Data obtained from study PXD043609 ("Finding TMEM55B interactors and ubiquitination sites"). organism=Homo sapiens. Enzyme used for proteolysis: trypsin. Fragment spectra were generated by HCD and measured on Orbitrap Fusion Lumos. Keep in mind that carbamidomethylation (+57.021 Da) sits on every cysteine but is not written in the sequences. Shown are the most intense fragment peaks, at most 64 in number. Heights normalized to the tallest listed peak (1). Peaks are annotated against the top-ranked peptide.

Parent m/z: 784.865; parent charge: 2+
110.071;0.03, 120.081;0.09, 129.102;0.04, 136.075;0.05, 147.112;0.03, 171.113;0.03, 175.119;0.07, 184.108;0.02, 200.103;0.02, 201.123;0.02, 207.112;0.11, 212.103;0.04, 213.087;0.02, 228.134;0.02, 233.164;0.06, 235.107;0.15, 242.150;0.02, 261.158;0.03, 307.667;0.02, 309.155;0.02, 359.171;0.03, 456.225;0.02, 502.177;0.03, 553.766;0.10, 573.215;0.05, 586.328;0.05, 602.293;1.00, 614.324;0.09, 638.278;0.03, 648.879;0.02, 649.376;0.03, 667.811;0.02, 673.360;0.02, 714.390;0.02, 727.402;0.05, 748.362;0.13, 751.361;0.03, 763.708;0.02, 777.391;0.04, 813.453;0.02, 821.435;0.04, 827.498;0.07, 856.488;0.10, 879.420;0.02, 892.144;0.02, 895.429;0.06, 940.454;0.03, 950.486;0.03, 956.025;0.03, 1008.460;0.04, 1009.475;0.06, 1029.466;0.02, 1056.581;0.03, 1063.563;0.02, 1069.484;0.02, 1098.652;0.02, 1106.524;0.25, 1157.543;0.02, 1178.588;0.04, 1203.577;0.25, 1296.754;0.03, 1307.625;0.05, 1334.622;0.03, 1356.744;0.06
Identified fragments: y10²⁺ (602.293), y9 (1106.524), y10 (1203.577), b2 (235.107), y6 (748.362), a2 (207.112), y9²⁺ (553.766), immonium F (120.081), y1 (175.119), y7 (895.429), y8 (1009.475), int. PN (212.103), y11 (1334.622), int. PNF (359.171), int. PPN (309.155), int. PPNF (456.225), y11²⁺ (667.811), int. PN-CO (184.108)
Proposed peptides:
1. SFMPPNFPEFAER (very high, 99%)
Mods: none; Molecular formula: C73H101N17O20S; Theoretical neutral mass: 1567.7129 Da; Matched intensity: 60%; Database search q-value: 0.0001; Measured neutral mass: 1567.715 Da